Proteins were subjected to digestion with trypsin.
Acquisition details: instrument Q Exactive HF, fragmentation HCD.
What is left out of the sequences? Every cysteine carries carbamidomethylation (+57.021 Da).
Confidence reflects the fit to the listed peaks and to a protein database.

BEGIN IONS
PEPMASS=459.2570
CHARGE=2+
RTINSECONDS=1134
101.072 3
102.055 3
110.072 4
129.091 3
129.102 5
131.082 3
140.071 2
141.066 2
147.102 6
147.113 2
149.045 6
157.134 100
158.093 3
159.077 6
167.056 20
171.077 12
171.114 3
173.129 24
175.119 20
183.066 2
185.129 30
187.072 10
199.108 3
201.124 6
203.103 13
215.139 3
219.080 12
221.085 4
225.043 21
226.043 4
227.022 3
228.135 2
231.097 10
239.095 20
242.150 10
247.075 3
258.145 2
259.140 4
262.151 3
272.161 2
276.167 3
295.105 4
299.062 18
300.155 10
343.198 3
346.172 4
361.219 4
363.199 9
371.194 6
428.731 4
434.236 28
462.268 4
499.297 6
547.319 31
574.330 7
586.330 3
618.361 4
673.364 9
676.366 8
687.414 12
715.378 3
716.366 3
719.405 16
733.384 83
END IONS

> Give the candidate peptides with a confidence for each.
1. ALGELASTR | 99%

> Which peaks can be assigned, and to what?
102.055 -> imm(E), 131.082 -> internal AS-CO, 141.066 -> internal AS-H2O, 157.134 -> a(2), 158.093 -> y(1)-NH3, 159.077 -> internal AS, 171.114 -> internal LG, 175.119 -> y(1), 185.129 -> b(2), 187.072 -> internal GE, 242.150 -> b(3), 259.140 -> y(2)-NH3, 272.161 -> internal LAS, 276.167 -> y(2), 300.155 -> internal LGE, 343.198 -> a(4), 346.172 -> y(3)-NH3, 363.199 -> y(3), 371.194 -> b(4), 434.236 -> y(4), 547.319 -> y(5), 676.366 -> y(6), 715.378 -> y(7)-H2O, 733.384 -> y(7)

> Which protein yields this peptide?
Flagellar associated protein (CHLRE_05g238280v5, A0A2K3DSZ7), residues 43 to 51.